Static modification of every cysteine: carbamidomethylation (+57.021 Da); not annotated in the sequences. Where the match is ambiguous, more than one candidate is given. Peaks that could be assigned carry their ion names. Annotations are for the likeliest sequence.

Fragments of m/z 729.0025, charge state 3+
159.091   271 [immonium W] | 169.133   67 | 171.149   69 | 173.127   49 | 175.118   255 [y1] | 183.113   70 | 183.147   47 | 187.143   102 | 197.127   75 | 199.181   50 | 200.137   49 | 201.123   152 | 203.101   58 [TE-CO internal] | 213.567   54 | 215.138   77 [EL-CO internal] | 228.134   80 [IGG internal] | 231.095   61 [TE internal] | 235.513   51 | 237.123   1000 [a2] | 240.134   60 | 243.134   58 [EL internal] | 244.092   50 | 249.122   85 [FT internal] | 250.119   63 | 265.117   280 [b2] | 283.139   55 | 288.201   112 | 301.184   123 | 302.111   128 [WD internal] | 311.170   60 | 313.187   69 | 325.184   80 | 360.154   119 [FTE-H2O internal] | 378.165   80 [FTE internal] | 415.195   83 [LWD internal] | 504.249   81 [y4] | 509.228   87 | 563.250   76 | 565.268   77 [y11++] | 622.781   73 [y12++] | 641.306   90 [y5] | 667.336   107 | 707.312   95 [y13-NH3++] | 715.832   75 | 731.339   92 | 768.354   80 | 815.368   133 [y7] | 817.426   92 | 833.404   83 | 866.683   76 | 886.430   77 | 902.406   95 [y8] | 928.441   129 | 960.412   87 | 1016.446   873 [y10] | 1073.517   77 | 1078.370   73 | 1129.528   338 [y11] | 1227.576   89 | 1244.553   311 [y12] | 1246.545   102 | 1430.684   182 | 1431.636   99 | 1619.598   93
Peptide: TYFTELWDIGGSSSHQNSR (prob. 0.99)
Chemical formula: C95H137N27O33
Error: -0.7 ppm
Matched intensity: 59%
Backbone bonds with an ion: 9 of 18
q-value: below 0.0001
Order not shown by the fragments: T1-Y2, F3-W7, Q16-S18

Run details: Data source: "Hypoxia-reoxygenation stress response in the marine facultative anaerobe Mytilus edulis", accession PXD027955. This sample is of Mytilus edulis origin. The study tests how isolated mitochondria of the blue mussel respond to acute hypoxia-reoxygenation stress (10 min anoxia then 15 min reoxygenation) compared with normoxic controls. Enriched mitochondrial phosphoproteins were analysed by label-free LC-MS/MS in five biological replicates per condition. Sample details: material: digestive gland mitochondria; extract: phosphoprotein enrichment; treatment: normoxic control. Proteins were digested with trypsin. Data acquired on Q Exactive.